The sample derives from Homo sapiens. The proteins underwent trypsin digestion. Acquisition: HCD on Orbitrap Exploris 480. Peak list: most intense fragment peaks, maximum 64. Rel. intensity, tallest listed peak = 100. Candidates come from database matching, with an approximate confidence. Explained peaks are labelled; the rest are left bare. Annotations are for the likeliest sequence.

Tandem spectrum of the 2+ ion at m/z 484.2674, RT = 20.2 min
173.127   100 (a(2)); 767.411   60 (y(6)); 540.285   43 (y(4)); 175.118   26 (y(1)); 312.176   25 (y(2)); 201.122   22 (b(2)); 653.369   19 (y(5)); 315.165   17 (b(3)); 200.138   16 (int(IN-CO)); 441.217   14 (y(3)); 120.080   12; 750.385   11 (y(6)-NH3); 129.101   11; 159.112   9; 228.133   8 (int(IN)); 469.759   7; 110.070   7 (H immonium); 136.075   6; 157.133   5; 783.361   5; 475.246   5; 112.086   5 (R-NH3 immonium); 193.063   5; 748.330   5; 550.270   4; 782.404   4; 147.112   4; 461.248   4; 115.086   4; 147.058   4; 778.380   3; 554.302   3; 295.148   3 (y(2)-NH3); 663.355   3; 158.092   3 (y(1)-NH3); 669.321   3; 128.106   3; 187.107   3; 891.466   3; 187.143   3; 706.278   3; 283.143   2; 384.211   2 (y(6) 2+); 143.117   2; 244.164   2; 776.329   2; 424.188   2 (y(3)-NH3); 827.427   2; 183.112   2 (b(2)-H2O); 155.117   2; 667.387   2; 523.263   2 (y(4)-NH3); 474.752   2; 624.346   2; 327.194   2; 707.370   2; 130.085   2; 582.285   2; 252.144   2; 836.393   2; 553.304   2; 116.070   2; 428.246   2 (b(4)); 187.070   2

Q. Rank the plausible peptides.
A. SINIVEHR 0.99

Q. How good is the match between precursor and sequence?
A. Since the calculated m/z is 484.2696, the error works out to -4.6 ppm.

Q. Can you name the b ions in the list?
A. b2, b3 and b4.

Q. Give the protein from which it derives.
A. Transcription elongation factor, mitochondrial (TEFM, Q96QE5), residues 96 to 103.

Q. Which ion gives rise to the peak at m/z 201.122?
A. m/z 201.122 is labelled b(2), which refers to the first 2 residues (SI), charge 1+.